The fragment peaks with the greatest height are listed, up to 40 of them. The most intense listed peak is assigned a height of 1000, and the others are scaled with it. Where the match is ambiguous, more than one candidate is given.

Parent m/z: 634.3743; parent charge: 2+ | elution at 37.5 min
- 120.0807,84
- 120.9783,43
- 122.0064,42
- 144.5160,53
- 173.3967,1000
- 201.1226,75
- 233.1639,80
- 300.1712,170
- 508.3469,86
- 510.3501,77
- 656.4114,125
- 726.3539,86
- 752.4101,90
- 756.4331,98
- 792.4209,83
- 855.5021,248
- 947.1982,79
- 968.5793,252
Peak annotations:
m/z 756.43: y7
m/z 855.50: y8 +V
m/z 968.58: y9 +L
m/z 300.17: b2 +IW
Leading candidate: IWLVTPNLPSK
Confidence in the match: 0.90
Modifications: none
Cleavages seen: 3 of 10
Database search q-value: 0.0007
Protein: Serine--tRNA ligase (serS, A0A0D8FR43)
Position in protein: 102-112

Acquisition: Organism(s): Ferrimicrobium acidiphilum DSM 19497. Proteins were digested with trypsin. The fragmentation method was HCD, and the measurements were made on Orbitrap Fusion.